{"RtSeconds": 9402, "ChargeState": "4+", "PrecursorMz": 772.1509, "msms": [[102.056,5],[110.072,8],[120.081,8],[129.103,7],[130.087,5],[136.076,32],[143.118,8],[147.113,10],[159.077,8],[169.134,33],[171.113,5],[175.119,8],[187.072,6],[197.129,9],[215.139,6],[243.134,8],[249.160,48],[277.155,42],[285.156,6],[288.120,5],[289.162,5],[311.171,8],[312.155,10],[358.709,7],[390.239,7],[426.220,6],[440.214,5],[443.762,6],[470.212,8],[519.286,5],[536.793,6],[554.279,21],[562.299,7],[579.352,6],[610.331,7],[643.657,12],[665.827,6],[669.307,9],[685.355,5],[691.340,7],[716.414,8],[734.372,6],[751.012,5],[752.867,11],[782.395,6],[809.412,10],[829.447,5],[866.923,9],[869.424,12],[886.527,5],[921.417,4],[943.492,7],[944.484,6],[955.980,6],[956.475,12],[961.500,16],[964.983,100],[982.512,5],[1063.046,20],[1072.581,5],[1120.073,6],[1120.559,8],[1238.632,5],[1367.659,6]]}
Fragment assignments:
ion	m/z
imm. E	102.056
imm. H	110.072
imm. Y	136.076
int GI-CO	143.118
int GT	159.077
int PV-CO	169.134
int GI	171.113
y1+	175.119
int EG	187.072
int PV	197.129
int LE-CO	215.139
int LE	243.134
a2+	249.160
b2+	277.155
int GIN	285.156
int EGT	288.120
y2+	289.162
int NPV	311.171
int PVD	312.155
b3+	390.239
y3+	426.220
b4+	519.286
y4+	554.279
int PVDLH	562.299
y16+++	643.657
y5+	669.307
int PVDLHE	691.340
b7+	734.372
y12++	752.867
y6+	782.395
y13++	809.412
b8-H2O+	829.447
y14++	866.923
y7+	869.424
b9-H2O+	943.492
y16-H2O++	955.980
y16-NH3++	956.475
b9+	961.500
y16++	964.983
y8+	982.512
y18++	1063.046
y19++	1120.073
y10+	1238.632
y11+	1367.659
Likeliest peptide: LYLEGTGINPVPVDLHEQQLSLN(+0.98)QHNR
Probability correct: 98%
Modified residues: deamidation on N23 | Bonds covered: 20 of 26 | From protein: NAD kinase 2, mitochondrial (NADK2, Q4G0N4) | Taxon: Homo sapiens | Neutral mass: 3084.574 Da

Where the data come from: Species of origin: Homo sapiens. Sample conditions: method: Q Exactive, LC-MS/MS. The peptides come from proteins digested with trypsin. MS2 fragmentation method: HCD.